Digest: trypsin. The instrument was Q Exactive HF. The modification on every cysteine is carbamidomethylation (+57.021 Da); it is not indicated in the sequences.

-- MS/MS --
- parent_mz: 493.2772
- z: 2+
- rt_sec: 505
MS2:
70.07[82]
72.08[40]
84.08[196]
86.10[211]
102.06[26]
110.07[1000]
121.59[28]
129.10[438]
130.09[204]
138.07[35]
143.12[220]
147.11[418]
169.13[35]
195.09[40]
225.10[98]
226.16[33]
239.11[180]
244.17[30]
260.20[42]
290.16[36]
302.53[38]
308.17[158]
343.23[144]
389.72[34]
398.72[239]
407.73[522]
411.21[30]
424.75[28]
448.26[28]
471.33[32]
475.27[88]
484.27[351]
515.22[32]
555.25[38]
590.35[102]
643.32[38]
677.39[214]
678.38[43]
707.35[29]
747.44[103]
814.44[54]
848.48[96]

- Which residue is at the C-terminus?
  K (lysine).

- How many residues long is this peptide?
  Length: 8 residues.

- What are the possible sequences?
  {"HTFEKPVK": "firm"}

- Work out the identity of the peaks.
  70.07 (imm. P) | 72.08 (imm. V) | 84.08 (imm. K-NH3) | 102.06 (imm. E) | 110.07 (imm. H) | 129.10 (y_1-H2O) | 130.09 (y_1-NH3) | 147.11 (y_1) | 226.16 (internal-KP) | 239.11 (b_2) | 343.23 (y_3) | 424.75 (y_7 2+) | 471.33 (y_4) | 484.27 (precursor-H2O 2+) | 515.22 (b_4) | 643.32 (b_5) | 747.44 (y_6) | 848.48 (y_7)

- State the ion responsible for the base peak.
  Peak at m/z 110.07, assigned imm. H: the immonium ion of histidine.